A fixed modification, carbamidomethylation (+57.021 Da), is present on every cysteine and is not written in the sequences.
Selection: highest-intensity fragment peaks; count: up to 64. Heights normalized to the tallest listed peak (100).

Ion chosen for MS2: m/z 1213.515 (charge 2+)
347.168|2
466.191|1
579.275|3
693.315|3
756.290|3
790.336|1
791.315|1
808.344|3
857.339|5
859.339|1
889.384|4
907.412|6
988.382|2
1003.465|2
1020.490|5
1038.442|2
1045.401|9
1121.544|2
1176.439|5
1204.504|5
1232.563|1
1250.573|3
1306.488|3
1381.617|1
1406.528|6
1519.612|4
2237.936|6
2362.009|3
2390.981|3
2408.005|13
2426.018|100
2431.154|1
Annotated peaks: 347.168 = y3 +GDR; 756.290 = y6 +DM(ox)F; 857.339 = y7 +T; 988.382 = y8 +M; 1045.401 = y9 +G; 1176.439 = y10 +M; 1406.528 = y12 +TE; 1519.612 = y13 +L; 2237.936 = y19; 466.191 = b4; 579.275 = b5 +L; 693.315 = b6 +N; 808.344 = b7 +D; 907.412 = b8 +V; 1020.490 = b9 +L; 1121.544 = b10 +T; 1250.573 = b11 +E; 1381.617 = b12 +M; 790.336 = b7-H2O; 791.315 = b7-NH3; 1003.465 = b9-NH3; 1232.563 = b11-H2O; 1204.504 = prec-H2O^2; 2426.018 = prec
Best hit: TSYNLNDVLTEMGMTDM(ox)FGDR
Estimated probability: 0.99
Runners-up: -
Modifications: oxidation on M17
Matched intensity: 86%
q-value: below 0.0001

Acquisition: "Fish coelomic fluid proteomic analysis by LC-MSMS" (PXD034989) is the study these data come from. enzyme=trypsin. These spectra were measured on timsTOF Pro.